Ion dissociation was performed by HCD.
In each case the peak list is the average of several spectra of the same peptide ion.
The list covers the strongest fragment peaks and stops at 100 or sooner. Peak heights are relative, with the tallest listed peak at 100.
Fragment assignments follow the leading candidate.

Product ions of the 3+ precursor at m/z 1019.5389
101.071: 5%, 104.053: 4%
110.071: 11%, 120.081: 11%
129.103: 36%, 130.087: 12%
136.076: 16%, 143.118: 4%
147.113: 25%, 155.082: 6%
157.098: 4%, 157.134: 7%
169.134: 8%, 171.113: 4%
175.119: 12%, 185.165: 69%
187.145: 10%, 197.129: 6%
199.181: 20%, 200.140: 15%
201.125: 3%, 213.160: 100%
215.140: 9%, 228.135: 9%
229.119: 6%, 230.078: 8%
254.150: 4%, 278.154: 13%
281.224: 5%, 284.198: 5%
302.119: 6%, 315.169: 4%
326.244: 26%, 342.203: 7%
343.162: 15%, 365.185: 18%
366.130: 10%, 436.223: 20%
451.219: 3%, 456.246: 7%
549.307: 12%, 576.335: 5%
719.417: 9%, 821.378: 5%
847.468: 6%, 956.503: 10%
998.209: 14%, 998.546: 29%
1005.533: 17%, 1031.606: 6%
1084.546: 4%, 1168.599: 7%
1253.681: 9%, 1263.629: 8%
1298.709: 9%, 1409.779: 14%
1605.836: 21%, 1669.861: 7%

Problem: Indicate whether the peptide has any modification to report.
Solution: Yes. The peptide carries the following: a sodium ion in place of a proton on D5 and oxidation on M15.

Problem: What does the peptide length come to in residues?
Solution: 28 amino acid residues.

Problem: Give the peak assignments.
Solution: 147.113 (y1), 278.154 (y2), 365.185 (y3), 436.223 (y4), 549.307 (y5), 719.417 (y7), 847.468 (y8), 1031.606 (y10), 213.160 (b2), 326.244 (b3), 576.335 (b5), 1005.533 (b9), 1168.599 (b10), 1409.779 (b12), 129.103 (y1-H2O), 130.087 (y1-NH3), 185.165 (a2), 998.209 (prec-CH4SO+++), 143.118 (int. GI-CO), 155.082 (int. PG), 171.113 (int. GI), 200.140 (int. NL-CO), 201.125 (int. LS), 228.135 (int. NL), 229.119 (int. VE), 284.198 (int. GII), 302.119 (int. PGM[+15.9949]), 315.169 (int. NLS), 366.130 (int. SDY), 101.071 (Imm-Q), 104.053 (Imm-M), 136.076 (Imm-Y), 998.546 (prec-CH4SO+++ 13C)

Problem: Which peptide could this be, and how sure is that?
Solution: VLLLDNLSDYIKPGM[+15.9949]SVEAIQGIIASMK with a sodium ion in place of a proton (+21.982 Da); the site is not settled (almost certain)

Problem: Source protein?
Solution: Pole-localizer protein TmaR (tmaR, P0A8M6), residues 42 to 69.